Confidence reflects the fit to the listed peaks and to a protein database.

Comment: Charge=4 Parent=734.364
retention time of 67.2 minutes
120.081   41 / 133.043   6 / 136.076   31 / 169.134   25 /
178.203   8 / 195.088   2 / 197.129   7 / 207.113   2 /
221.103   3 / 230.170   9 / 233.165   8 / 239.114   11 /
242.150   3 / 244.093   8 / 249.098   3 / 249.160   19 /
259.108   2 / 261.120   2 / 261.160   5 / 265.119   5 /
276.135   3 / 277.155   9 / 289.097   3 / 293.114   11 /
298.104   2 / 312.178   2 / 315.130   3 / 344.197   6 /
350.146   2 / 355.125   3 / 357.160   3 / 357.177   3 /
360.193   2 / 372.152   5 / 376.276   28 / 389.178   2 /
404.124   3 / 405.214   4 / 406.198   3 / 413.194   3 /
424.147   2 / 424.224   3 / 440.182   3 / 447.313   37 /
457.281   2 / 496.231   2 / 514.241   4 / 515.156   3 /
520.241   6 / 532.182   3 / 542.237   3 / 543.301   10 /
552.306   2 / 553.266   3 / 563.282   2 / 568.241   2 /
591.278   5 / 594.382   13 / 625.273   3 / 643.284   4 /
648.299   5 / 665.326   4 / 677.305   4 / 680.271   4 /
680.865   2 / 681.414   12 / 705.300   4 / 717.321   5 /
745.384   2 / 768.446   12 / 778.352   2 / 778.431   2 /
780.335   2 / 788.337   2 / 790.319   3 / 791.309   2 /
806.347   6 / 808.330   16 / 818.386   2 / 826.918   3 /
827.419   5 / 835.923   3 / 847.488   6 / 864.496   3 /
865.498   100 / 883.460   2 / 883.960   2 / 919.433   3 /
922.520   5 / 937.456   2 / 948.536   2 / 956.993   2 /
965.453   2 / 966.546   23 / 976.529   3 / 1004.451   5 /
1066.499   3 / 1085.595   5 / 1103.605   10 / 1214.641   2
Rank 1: YLQDAGC(+57.02)PVFLYEFQHTPSSFAK(+229.16)
Confidence: 0.99
Mods: carbamidomethylation on C7 and a TMT 6/10/11-plex tag on K23
Elemental formula: C134[13C]4H197N30[15N]O38S
Calculated mass: 2933.4261 Da
Bonds covered: 16 of 22
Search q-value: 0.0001
Protein match: Carboxylesterase 3A (Ces3a, Q63880)
Taxon: Mus musculus
Assigned peaks:
y6	865.498
imm(F)	120.081
y2	447.313
imm(Y)	136.076
y1	376.276
internal PV-CO	169.134
y7	966.546
a2	249.160
b7	808.330
y3	594.382
y4	681.414
y5	768.446
internal HT	239.114
internal YE	293.114
y8	1103.605
y8-H2O++	543.301
cleaved tag	230.170
b2	277.155
internal FL-CO	233.165
internal QD	244.093
internal PV	197.129
imm(C(cam))	133.043
internal PVF	344.197
b4	520.241
y6-H2O	847.488
internal QDAG	372.152
y8-H2O	1085.595
b6	648.299
internal FL	261.160
internal YE-CO	265.119
b5	591.278
y12-H2O++ M+1	827.419
b9	1004.451
y21++++	665.326
internal FQHT	514.241
b3	405.214
internal FQH	413.194
b7-H2O	790.319
internal AGC(+57.02)	289.097
internal FQ	276.135
internal HT-H2O	221.103
y12-H2O++	826.918
internal YEF	440.182
internal FLYE	553.266
internal FLY	424.224
y12++	835.923
internal C(+57.02)PV	357.160
internal LYE	406.198
internal DAGC(+57.02)	404.124
internal LQD	357.177
internal LQ	242.150
internal QDA	315.130
internal EFQH	542.237
y13-H2O++ M+1	883.960
y7-H2O	948.536
internal PVFL	457.281
y8++	552.306
b7-NH3	791.309
y10-H2O++	680.865
a5	563.282
internal YEFQ	568.241
a7	780.335
y13-H2O++	883.460
y11-H2O++	745.384
y14-H2O++	956.993
y9-NH3	1214.641

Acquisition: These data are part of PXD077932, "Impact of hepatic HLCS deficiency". The analysed material came from Mus musculus. Conditions of this sample: run type: fraction series; material: liver; genotype: Hlcs floxed; time: 24 h fasted; tmt mix: eGFP-injected control and iCre-injected Hlcs liver knockout; fraction: 4. Digestion of the proteins employed trypsin. The fragmentation method was HCD, and the measurements were made on Orbitrap Fusion Lumos.